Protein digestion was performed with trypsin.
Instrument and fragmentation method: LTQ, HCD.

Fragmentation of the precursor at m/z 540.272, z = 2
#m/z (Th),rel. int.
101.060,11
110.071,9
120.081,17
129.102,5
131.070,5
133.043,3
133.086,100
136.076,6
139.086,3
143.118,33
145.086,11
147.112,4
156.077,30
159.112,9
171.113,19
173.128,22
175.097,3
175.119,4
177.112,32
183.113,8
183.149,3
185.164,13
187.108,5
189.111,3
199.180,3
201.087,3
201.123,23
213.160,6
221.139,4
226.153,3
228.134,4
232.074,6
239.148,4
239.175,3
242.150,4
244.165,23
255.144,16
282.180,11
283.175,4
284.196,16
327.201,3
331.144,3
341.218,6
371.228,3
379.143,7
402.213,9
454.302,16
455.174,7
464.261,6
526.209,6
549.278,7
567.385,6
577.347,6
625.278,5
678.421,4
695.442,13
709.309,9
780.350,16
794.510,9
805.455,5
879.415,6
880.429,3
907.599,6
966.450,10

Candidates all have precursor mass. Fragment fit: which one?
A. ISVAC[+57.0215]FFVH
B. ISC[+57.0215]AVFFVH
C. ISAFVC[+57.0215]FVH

A - ISVAC[+57.0215]FFVH. Count the b and y ions that match: 10 for A, 7 for B and 6 for C.

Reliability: 0.99
Identified fragments:
H immonium: 110.071
F immonium: 120.081
C(cam) immonium: 133.043
y(1): 156.077
a(2): 173.128
b(2)-H2O: 183.113
b(2): 201.123
y(2): 255.144
b(3)-H2O: 282.180
internal-VAC[+57.0215]: 331.144
b(4): 371.228
internal-AC[+57.0215]F: 379.143
y(3): 402.213
internal-C[+57.0215]FF: 455.174
internal-AC[+57.0215]FF: 526.209
y(4): 549.278
y(5): 709.309
y(6): 780.350
y(7): 879.415
y(8): 966.450